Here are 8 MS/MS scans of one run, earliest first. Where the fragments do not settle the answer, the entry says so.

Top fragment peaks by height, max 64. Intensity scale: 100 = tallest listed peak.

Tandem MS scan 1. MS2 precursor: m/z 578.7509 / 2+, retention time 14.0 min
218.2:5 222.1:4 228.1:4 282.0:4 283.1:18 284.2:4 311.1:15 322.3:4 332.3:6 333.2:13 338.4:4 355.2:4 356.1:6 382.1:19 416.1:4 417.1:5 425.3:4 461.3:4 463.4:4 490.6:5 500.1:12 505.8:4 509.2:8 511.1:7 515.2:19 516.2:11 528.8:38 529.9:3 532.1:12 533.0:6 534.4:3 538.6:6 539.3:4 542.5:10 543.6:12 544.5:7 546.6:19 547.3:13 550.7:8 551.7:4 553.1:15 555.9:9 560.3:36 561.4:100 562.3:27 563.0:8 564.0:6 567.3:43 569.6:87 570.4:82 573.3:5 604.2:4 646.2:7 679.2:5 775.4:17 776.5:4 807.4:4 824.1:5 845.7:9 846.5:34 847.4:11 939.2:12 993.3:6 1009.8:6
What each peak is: 218.2: y2; 333.2: y3; 461.3: y4; 532.1: y5; 646.2: y6; 775.4: y7; 846.5: y8; 311.1: b2; 382.1: b3; 511.1: b4; 939.2: b8; 515.2: y5-NH3; 679.2: b6-NH3; 807.4: b7-NH3; 993.3: b9-NH3; 283.1: a2; 569.6: precursor-H2O 2+; 776.5: y7 13C; 847.4: y8 13C
Candidate sequences: {"M(ox)YAENAQN(deam)AK": "90%", "M(ox)YAENAQ(deam)NAK": "5%"}
Positional isomers that this scan does not fully resolve.
Modified residues: oxidation on M1 and deamidation on N8; Molecular formula: C47H73N13O19S; Bonds covered: 7 of 9; Precursor neutral mass: 1155.487 Da

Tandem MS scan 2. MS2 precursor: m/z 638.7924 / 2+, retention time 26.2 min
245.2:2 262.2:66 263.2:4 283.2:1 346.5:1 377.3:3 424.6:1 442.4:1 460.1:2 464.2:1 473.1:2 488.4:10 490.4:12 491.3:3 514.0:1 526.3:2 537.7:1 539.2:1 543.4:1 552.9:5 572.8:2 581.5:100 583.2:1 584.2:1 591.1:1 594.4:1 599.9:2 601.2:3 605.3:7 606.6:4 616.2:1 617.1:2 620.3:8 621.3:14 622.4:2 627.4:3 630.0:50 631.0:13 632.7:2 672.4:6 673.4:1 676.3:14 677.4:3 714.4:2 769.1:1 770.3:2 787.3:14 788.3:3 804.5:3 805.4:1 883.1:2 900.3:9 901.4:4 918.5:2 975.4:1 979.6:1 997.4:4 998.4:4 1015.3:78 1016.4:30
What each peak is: 262.2: y2; 377.3: y3; 490.4: y4; 605.3: y5; 676.3: y6; 804.5: y7; 488.4: y9 2+; 552.9: y10 2+; 581.5: y11 2+; 601.2: b6; 672.4: b7; 787.3: b8; 900.3: b9; 1015.3: b10; 245.2: y2-NH3; 997.4: b10-H2O; 998.4: b10-NH3; 630.0: precursor-H2O 2+; 491.3: y4 13C; 673.4: b7 13C; 677.4: y6 13C; 788.3: b8 13C; 805.4: y7 13C; 1016.4: b10 13C
Candidate sequences: {"DGEGNKADIDSR": "99%"}
Modified residues: none; Molecular formula: C49H81N17O23; Bonds covered: 9 of 11; Precursor neutral mass: 1275.570 Da

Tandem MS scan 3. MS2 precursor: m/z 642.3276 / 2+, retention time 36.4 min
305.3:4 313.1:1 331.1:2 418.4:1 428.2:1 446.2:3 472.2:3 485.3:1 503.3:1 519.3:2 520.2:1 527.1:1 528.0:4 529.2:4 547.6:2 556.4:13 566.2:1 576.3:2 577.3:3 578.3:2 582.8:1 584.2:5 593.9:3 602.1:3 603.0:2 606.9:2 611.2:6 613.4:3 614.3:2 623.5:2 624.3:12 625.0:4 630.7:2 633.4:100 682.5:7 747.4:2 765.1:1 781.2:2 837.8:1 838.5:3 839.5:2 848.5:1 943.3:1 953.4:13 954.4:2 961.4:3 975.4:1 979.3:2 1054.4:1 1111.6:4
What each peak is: 305.3: y3; 519.3: y5; 682.5: y6; 838.5: y8; 953.4: y9; 528.0: y10 2+; 1111.6: y11; 556.4: y11 2+; 606.9: y12 2+; 331.1: b4; 446.2: b5; 602.1: b7; 584.2: b7-H2O; 961.4: b10-H2O; 633.4: precursor-H2O 2+; 603.0: b7 13C; 839.5: y8 13C; 954.4: y9 13C
Candidate sequences: {"ATGTN(deam)GVYTIGTK": "99%"}
Modified residues: deamidation on N5; Molecular formula: C55H90N14O21; Bonds covered: 8 of 12; Precursor neutral mass: 1282.641 Da

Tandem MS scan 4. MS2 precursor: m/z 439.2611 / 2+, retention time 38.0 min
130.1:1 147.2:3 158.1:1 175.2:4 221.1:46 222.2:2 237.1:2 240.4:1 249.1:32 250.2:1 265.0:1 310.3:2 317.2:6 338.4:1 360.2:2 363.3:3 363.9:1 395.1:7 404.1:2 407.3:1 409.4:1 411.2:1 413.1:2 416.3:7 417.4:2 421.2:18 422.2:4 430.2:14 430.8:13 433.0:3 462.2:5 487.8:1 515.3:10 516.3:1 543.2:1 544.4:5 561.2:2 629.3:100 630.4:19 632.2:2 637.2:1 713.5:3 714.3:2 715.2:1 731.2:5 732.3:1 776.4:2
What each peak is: 147.2: y1; 317.2: y3; 416.3: y4; 515.3: y5; 629.3: y6; 249.1: b2; 363.3: b3; 462.2: b4; 561.2: b5; 632.2: b6; 731.2: b7; 713.5: b7-H2O; 221.1: a2; 430.2: precursor-H2O 2+; 417.4: y4 13C; 516.3: y5 13C; 630.4: y6 13C; 732.3: b7 13C
Candidate sequences: {"TFNVVAVK": "99%"}
Modified residues: none; Molecular formula: C41H68N10O11; Bonds covered: 6 of 7; Precursor neutral mass: 876.508 Da

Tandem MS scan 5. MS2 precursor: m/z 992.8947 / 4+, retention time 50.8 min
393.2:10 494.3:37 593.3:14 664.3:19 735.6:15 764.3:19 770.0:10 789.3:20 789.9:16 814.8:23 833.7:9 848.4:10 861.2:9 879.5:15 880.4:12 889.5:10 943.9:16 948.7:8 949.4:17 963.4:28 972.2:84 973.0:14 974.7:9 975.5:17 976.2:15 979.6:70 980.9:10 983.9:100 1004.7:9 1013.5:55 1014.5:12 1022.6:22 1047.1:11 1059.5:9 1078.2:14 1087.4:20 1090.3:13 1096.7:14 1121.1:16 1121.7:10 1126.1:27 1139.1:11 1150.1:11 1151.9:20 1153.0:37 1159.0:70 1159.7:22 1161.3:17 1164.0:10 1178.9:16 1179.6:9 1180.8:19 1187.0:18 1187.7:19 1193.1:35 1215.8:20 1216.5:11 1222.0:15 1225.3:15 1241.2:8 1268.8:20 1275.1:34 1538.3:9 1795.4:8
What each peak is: 393.2: y3; 494.3: y4; 593.3: y5; 664.3: y6; 814.8: y16 2+; 879.5: y17 2+; 943.9: y18 2+; 972.2: y19 2+; 1087.4: y21 2+; 1151.9: y22 2+; 1187.7: y23 2+; 848.4: b7; 949.4: b8; 1179.6: b10; 1013.5: b18 2+; 1004.7: b18-H2O 2+; 1241.2: b23-H2O 2+
Candidate sequences: {"EETTEEETTEEETGAEETGEETGSEDN(deam)GSSEAVTDMK": "90%"}
Modified residues: deamidation on N27; Molecular formula: C153H238N38O83S; Bonds covered: 14 of 36; Precursor neutral mass: 3967.550 Da

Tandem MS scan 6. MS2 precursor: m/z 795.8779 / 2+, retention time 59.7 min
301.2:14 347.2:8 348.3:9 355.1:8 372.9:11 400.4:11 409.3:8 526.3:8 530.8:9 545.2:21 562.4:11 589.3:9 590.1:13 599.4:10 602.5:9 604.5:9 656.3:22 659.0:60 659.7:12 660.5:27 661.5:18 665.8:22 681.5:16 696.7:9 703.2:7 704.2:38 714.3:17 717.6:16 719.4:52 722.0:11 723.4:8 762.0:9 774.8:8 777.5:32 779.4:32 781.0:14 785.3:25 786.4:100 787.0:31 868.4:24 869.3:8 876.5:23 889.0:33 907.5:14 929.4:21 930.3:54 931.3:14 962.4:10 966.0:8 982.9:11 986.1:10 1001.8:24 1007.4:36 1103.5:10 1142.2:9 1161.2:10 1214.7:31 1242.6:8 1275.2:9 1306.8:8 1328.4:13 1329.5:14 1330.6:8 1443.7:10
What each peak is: 589.3: y5; 704.2: y6; 1007.4: y9; 714.3: b7; 785.3: b8; 868.4: b9-H2O; 786.4: precursor-H2O 2+; 869.3: b9-H2O 13C
Candidate sequences: {"VGAELLMATDPDSDR via the M+1 peak": "99%"}
Modified residues: none; Molecular formula: C65H108N18O26S; Bonds covered: 5 of 14; Precursor neutral mass: 1589.741 Da (M+1 peak)

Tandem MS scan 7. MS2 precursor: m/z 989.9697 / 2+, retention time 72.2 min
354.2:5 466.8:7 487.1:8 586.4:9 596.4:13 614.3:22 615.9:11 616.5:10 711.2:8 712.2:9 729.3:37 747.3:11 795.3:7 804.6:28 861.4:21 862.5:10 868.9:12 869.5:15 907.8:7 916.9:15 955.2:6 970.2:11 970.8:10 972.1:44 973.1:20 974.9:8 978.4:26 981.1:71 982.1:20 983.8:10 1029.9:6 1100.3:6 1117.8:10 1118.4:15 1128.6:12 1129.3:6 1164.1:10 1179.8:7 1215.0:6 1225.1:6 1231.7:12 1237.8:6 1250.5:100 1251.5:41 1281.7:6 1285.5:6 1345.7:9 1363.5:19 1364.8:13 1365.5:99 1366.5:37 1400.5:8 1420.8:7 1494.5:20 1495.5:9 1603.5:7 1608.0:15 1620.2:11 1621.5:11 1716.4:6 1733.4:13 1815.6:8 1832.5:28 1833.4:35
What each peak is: 747.3: y7; 861.4: y8; 1250.5: y11; 1365.5: y12; 1494.5: y13; 804.6: y14 2+; 868.9: y15 2+; 614.3: b5; 729.3: b6; 1118.4: b9; 1363.5: b11; 795.3: y14-H2O 2+; 354.2: b3-H2O; 711.2: b6-H2O; 712.2: b6-NH3; 1100.3: b9-H2O; 1603.5: b14-NH3; 981.1: precursor-H2O 2+; 862.5: y8 13C; 1251.5: y11 13C; 1366.5: y12 13C; 1495.5: y13 13C
Candidate sequences: {"EIELEDPYENMGAQ(deam)LVK": "85%"}
Modified residues: deamidation on Q14; Molecular formula: C86H135N19O32S; Bonds covered: 8 of 16; Precursor neutral mass: 1977.925 Da

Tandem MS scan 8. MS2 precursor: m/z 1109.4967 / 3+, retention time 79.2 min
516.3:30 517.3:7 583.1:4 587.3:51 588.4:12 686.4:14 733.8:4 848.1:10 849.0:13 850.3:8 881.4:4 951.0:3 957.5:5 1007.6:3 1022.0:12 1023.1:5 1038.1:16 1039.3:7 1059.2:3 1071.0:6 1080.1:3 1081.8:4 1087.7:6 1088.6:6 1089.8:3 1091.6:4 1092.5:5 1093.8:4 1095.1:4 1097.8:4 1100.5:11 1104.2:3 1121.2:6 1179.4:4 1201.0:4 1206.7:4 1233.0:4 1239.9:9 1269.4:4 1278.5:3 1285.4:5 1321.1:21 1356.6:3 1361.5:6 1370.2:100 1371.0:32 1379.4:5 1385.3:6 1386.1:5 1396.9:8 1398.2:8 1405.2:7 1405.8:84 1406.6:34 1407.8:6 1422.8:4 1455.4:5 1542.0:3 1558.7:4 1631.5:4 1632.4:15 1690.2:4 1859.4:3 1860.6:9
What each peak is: 516.3: y4; 587.3: y5; 686.4: y6; 848.1: y15 2+; 1059.2: b19 2+; 1087.7: b20 2+; 1370.2: b25 2+; 1405.8: b26 2+; 517.3: y4 13C; 588.4: y5 13C
Candidate sequences: {"VNAVVSSMDAFYEAFDIQEGDGMYVAPEDR via the M+1 peak": "75%", "VN(deam)AVVSSMDAFYEAFDIQEGDGMYVAPEDR": "5%"}
Precursor neutral mass: 3325.468 Da (M+1 peak)

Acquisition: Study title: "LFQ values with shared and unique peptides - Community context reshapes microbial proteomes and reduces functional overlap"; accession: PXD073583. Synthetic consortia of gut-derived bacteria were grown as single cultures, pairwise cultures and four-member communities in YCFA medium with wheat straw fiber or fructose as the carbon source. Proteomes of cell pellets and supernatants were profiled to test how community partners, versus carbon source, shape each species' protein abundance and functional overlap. Cell pellets sonicated, proteins separated by SDS-PAGE with in-gel digestion, or S-Trap plus basic pH reversed-phase fractionation for pairwise pellets; supernatants enriched with StrataClean beads then gel. C18 nanoLC, CID data-dependent MS/MS on LTQ Orbitrap, Velos Pro or Elite. Experimental condition: medium: YCFA medium. Digestion: trypsin. Fragmentation was carried out by CID. Expect fragment mass errors of up to 0.5 m/z.